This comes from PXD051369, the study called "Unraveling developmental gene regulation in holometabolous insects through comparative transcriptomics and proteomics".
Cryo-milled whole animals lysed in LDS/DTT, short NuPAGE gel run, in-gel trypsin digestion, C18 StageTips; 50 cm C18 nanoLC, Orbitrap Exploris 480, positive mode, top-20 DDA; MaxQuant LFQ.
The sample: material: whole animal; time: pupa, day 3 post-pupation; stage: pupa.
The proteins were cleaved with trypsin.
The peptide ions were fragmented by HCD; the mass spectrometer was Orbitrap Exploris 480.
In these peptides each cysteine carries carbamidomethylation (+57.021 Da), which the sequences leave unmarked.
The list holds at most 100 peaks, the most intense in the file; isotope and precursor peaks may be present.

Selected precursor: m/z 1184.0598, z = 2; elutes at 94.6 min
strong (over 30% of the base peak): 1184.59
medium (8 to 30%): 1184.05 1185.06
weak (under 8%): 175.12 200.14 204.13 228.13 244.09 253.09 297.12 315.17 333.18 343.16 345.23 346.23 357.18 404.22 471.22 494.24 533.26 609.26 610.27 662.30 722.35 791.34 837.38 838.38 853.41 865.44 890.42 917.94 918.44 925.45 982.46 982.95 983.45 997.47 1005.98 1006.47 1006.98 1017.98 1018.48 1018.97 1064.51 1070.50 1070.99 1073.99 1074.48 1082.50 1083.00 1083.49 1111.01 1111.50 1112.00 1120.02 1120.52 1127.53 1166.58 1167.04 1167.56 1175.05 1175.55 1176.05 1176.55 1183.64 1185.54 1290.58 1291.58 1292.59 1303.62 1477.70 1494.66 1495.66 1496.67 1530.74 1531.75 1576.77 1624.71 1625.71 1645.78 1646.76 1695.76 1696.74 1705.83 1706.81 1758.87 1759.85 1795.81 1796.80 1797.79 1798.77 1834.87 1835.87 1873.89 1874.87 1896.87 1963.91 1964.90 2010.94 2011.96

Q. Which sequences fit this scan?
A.
- NLEHDLDNIREQVEEEAEGK (prob. 0.99)

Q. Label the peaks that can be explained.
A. 204.13 [y2], 333.18 [y3], 404.22 [y4], 533.26 [y5], 662.30 [y6], 791.34 [y7], 890.42 [y8], 1303.62 [y11], 1530.74 [y13], 1645.78 [y14], 1758.87 [y15], 1873.89 [y16], 2010.94 [y17], 1005.98 [y17^2], 1070.50 [y18^2], 228.13 [b2], 357.18 [b3], 494.24 [b4], 609.26 [b5], 722.35 [b6], 837.38 [b7], 1064.51 [b9], 1477.70 [b12], 1576.77 [b13], 1705.83 [b14], 853.41 [b14^2], 1834.87 [b15], 917.94 [b15^2], 1963.91 [b16], 982.46 [b16^2], 1017.98 [b17^2], 1082.50 [b18^2], 1111.01 [b19^2], 315.17 [y3-H2O], 997.47 [y17-NH3^2], 1073.99 [b18-NH3^2], 200.14 [a2], 1175.05 [precursor-H2O^2], 1175.55 [precursor-NH3^2], 1184.05 [precursor^2], 253.09 [internal HD], 343.16 [internal LDN], 610.27 [b5 isotope], 838.38 [b7 isotope], 918.44 [b15^2 isotope], 982.95 [b16^2 isotope], 983.45 [b16^2 2nd isotope], 1006.47 [y17^2 isotope], 1006.98 [y17^2 2nd isotope], 1018.48 [b17^2 isotope], 1070.99 [y18^2 isotope], 1074.48 [b18-NH3^2 isotope], 1176.05 [precursor-NH3^2 isotope], 1176.55 [precursor-NH3^2 2nd isotope], 1531.75 [y13 isotope], 1835.87 [b15 isotope], 1964.90 [b16 isotope], 2011.96 [y17 isotope]

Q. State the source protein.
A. Myosin heavy chain, muscle (A0A8R2LWZ0), residues 1340 to 1359 (shared; other genes: 26).

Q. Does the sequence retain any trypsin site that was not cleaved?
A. n = 1; after R10.

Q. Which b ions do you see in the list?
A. b2, b3, b4, b5, b6, b7, b9, b12, b13, b14, b15, b16, b17, b18 and b19.

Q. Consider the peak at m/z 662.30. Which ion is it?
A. At m/z 662.30 the ion is y6, which denotes the last 6 residues (EEAEGK), charge 1+.